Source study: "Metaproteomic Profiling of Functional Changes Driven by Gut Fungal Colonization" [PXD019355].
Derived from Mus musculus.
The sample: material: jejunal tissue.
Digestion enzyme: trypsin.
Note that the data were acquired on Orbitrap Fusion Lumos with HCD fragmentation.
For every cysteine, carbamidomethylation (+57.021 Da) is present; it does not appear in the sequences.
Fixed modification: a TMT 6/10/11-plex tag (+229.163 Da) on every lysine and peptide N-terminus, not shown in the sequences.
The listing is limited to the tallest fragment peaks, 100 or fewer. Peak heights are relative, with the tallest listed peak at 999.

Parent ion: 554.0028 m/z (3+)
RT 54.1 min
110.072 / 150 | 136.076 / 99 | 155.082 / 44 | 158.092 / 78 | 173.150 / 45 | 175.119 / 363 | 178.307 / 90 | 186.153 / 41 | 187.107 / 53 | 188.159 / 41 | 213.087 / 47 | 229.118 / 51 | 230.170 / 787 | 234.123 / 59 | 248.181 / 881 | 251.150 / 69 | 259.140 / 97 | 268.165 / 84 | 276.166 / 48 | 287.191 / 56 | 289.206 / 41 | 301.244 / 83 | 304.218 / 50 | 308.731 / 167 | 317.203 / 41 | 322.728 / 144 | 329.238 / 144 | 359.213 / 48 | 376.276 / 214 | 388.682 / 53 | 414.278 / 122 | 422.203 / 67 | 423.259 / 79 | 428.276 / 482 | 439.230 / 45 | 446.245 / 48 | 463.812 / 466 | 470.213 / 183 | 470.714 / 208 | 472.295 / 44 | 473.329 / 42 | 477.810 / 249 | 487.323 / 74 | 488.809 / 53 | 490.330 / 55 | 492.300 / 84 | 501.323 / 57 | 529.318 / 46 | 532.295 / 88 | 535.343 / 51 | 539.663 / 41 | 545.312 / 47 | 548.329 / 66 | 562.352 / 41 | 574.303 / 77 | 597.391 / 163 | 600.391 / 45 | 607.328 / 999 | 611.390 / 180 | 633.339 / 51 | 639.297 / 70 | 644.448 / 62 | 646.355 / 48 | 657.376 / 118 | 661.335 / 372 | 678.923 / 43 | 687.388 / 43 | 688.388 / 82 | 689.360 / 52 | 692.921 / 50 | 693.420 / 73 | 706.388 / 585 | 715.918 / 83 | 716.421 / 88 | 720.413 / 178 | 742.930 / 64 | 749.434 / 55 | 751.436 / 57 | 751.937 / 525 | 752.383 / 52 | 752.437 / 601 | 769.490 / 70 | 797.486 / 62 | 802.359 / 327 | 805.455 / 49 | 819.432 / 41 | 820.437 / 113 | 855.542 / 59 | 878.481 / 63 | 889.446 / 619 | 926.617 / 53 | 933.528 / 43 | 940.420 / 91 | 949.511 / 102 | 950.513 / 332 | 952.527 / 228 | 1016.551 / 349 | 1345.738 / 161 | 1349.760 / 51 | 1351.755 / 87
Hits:
1. GKPNVPGIYTR, 99%
Elemental formula: C70[13C]8H128N18[15N]2O19
Precursor mass error: -0.5 ppm
Share of listed intensity explained: 28%
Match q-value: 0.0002
Species: Mus musculus
Cleavage: one end was not made by the enzyme
Order taken from the database: P3-N4, P6-I8
Assigned peaks: 230.170 [tag ion], 706.388 [y6], 428.276 [b4++], 175.119 [y1], 1016.551 [y9], 477.810 [b5++], 611.390 [b8++], 322.728 [b2++], 136.076 [Y immonium], 259.140 [y2-NH3], 268.165 [int. PGI], 158.092 [y1-NH3], 693.420 [b9++ isotope], 422.203 [y3-NH3], 548.329 [precursor-NH3+++], 644.448 [b2], 855.542 [b4], 287.191 [b1], 689.360 [y6-NH3], 692.921 [b9++], 805.455 [y7], 276.166 [y2], 439.230 [y3]